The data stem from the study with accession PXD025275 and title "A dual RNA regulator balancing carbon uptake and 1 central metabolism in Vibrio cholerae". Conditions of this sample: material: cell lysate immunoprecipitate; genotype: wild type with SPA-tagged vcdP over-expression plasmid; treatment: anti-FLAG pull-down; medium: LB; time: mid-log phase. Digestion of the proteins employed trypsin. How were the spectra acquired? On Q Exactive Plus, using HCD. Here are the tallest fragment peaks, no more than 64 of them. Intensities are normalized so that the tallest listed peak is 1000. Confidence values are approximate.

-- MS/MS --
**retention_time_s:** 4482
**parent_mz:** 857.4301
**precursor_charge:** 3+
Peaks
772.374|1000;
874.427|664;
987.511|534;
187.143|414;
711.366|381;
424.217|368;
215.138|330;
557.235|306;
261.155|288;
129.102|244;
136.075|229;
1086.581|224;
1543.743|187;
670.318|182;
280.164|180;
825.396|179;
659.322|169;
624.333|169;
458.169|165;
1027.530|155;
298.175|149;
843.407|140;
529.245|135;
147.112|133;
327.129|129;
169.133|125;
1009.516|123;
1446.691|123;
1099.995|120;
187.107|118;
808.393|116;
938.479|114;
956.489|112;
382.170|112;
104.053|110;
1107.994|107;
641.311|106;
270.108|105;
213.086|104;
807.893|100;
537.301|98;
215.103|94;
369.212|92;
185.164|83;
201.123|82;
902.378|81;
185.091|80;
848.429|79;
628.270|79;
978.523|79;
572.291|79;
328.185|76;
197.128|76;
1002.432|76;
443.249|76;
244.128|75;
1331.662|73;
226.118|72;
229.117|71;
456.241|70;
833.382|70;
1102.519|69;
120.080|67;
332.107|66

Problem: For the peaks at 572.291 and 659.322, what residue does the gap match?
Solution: gap=87.031; residue=serine (S); residue mass=87.032

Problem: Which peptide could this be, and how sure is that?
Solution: TLLDESPSIAPN[Deamidated]GGMVIYSSIYNK (0.99)

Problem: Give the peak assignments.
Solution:
- y14++, 772.374
- y7, 874.427
- y8, 987.511
- a2, 187.143
- y6, 711.366
- y3, 424.217
- b2, 215.138
- internal PN[Deamidated]GGMV, 557.235
- y2, 261.155
- y1-H2O, 129.102
- imm(Y), 136.075
- y9, 1086.581
- y14, 1543.743
- internal PSI-H2O, 280.164
- b8-H2O, 825.396
- b6, 659.322
- y5, 624.333
- internal PN[Deamidated]GGM, 458.169
- b10, 1027.530
- internal PSI, 298.175
- b8, 843.407
- y1, 147.112
- internal PN[Deamidated]GG, 327.129
- b10-H2O, 1009.516
- y13, 1446.691
- y15++ iso1, 808.393
- b9-H2O, 938.479
- b9, 956.489
- imm(M), 104.053
- b6-H2O, 641.311
- internal PN[Deamidated]G, 270.108
- internal PN[Deamidated], 213.086
- y15++, 807.893
- y4, 537.301
- internal PSIA, 369.212
- internal SI, 201.123
- internal SP, 185.091
- b5, 572.291
- b2-H2O, 197.128
- b4, 443.249
- y2-NH3, 244.128
- y12, 1331.662
- internal LD, 229.117
- internal DES, 332.107

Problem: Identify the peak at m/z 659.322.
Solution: Assignment for m/z 659.322: b6, i.e. the first 6 residues (TLLDES), charge 1+.

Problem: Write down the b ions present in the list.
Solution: b2, b4, b5, b6, b8, b9 and b10.

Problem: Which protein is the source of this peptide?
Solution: Tol-Pal system protein TolB (tolB, Q9KR11), residues 394 to 417.

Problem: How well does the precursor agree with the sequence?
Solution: Calc. m/z 857.4280, error +2.4 ppm.